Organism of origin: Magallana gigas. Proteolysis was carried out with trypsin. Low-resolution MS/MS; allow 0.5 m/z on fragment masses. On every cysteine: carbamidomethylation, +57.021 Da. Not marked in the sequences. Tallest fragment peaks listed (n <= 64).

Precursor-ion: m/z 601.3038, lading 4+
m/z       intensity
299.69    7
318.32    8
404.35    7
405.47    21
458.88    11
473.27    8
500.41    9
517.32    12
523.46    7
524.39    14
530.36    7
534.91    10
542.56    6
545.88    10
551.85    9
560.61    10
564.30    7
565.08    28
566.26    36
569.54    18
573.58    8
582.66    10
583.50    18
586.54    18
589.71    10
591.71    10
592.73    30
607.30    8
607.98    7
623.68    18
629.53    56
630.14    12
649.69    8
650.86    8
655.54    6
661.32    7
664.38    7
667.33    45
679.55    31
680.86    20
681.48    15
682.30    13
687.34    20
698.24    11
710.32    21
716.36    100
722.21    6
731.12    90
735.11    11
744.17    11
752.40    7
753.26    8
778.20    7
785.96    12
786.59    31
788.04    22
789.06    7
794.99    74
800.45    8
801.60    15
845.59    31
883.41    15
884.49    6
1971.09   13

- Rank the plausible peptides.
  AGQFIGKVDEGSPAEAAGLKEGDR (99%)

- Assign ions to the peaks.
  b4 (404.35), y12³⁺ (405.47), b9²⁺ or y9²⁺ (458.88), b5 (517.32), y16³⁺ (534.91), b11²⁺ (551.85), b12-H2O²⁺ (586.54), y12²⁺ (607.30), y19³⁺ (629.53), y20³⁺ (667.33), y14²⁺ or b14²⁺ (679.55), y21³⁺ (716.36), b15-H2O²⁺ or y15-H2O²⁺ (735.11), y15²⁺ or b15²⁺ (744.17), y16²⁺ or b8 (801.60), y8 (845.59)

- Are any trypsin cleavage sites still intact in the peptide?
  2 altogether: after K7 and K20.